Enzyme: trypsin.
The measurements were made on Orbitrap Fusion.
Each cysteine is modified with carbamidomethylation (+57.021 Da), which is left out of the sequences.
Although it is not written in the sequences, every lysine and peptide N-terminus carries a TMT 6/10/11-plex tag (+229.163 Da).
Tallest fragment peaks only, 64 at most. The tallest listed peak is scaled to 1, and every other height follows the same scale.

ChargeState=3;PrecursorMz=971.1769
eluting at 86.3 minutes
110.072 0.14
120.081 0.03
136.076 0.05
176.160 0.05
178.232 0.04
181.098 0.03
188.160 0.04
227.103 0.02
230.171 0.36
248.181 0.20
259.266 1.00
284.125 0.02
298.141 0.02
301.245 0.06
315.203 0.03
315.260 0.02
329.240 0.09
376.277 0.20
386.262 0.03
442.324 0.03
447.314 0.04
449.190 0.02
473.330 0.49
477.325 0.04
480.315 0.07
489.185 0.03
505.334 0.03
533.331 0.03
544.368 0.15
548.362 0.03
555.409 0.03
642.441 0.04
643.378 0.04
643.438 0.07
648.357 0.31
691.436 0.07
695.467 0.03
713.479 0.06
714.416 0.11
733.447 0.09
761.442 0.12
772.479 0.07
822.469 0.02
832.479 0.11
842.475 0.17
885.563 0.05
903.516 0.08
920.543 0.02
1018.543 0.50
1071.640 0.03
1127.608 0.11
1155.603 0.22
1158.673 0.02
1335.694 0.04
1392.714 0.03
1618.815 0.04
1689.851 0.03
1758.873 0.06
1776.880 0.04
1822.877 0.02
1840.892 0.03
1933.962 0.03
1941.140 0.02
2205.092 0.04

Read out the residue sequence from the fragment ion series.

The precursor, m/z 971.1769 with charge state 3+, has neutral mass 2910.509 Da.

y ladder, read from the C-terminal end, beginning with water plus a proton (19.018):
y1 376.277: +357.259 = K(+229.16)
y2 473.330: +97.053 = P
y3 544.368: +71.038 = A
y4 643.438: +99.070 = V
y5 772.479: +129.041 = E
y6 885.563: +113.084 = L/I
y7 1071.640: +186.077 = W
y8 1158.673: +87.033 = S
Subtracting the last y ion from MH+: 1752.84 = an unread stretch

In the b series, reading runs from the N-terminus and begins at a proton (1.007):
b1 329.240: +328.233 = V with the terminal +229.16
b2 386.262: +57.022 = G
b3 533.331: +147.069 = F
b4 648.357: +115.026 = D
b5 761.442: +113.085 = L/I
b6 832.479: +71.037 = A
b7 903.516: +71.037 = A
b8 1018.543: +115.027 = D
b9 1155.603: +137.060 = H
b(n) 1840.892: +685.289 = an unread stretch

The complement of y 1158.673 lies 598.25 from b 1155.603: an unread stretch

Sequence with mass gaps: VGFDLAADH<gap 598.25>SWLEVAPK. L = Leu or Ile.

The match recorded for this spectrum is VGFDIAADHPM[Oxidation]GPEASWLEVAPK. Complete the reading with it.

598.25 = PM[Oxidation]GPEA (calculated 598.242)
Its calculated mass is 2910.499 Da, and the precursor gives 2910.509.

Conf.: 0.99
Annotated peaks: {"immonium H": 110.072, "immonium F": 120.081, "int(PE)": 227.103, "cleaved tag": 230.171, "int(GPE)": 284.125, "int(PEA)": 298.141, "a1": 301.245, "b1": 329.240, "y1": 376.277, "b2": 386.262, "y2": 473.330, "a3": 505.334, "b3": 533.331, "y3": 544.368, "y4": 643.438, "b4": 648.357, "a5": 733.447, "b5": 761.442, "y5": 772.479, "b6": 832.479, "y6": 885.563, "b7": 903.516, "b8": 1018.543, "y7": 1071.640, "a9": 1127.608, "b9": 1155.603, "y8": 1158.673, "b11-CH4SO": 1335.694, "b12-CH4SO": 1392.714, "b14-CH4SO": 1618.815, "b15-CH4SO": 1689.851, "b16-CH4SO": 1776.880, "b16-H2O": 1822.877, "b16": 1840.892, "b19-CH4SO": 2205.092}